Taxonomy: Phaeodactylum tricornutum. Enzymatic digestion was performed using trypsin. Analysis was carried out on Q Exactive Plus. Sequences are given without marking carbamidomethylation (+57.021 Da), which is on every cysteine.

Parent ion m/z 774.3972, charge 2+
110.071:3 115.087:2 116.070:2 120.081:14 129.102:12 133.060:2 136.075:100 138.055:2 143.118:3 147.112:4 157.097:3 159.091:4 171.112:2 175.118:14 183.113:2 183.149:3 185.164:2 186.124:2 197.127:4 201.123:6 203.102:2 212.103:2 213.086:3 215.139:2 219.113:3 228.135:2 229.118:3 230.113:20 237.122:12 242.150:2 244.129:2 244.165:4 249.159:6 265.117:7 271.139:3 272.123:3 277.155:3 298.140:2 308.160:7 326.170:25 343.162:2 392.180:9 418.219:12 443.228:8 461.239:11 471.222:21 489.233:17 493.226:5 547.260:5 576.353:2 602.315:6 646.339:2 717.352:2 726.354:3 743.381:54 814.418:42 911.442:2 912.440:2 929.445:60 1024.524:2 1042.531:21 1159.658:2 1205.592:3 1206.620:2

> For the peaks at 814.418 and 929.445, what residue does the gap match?
That is a gap of 115.027, so it matches aspartate (D) (residue mass 115.027).

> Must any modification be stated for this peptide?
No modifications to list.

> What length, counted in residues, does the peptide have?
13 residues.

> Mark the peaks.
136.075 [Y immonium], 929.445 [y8], 743.381 [y6], 814.418 [y7], 326.170 [b3-17], 1042.531 [y9], 489.233 [b4-17], 175.118 [y1], 237.122 [int TY-28], 418.219 [y3], 392.180 [int YLD], 265.117 [int TY], 249.159 [int YL-28], 602.315 [b5-17], 201.123 [int LD-28], 493.226 [int TYLD], 547.260 [y4], 197.127 [int PV], 159.091 [W immonium], 1205.592 [y10], 229.118 [int LD], 726.354 [y6-17], 277.155 [int YL], 912.440 [y8-18 13C], 911.442 [y8-18], 1024.524 [y9-18], 215.139 [int IT], 242.150 [b2]

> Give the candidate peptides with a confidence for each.
QITYLDAPVEGWR
Match probability: 99%
Next best: -

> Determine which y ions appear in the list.
y1, y3, y4, y6, y7, y8, y9 and y10.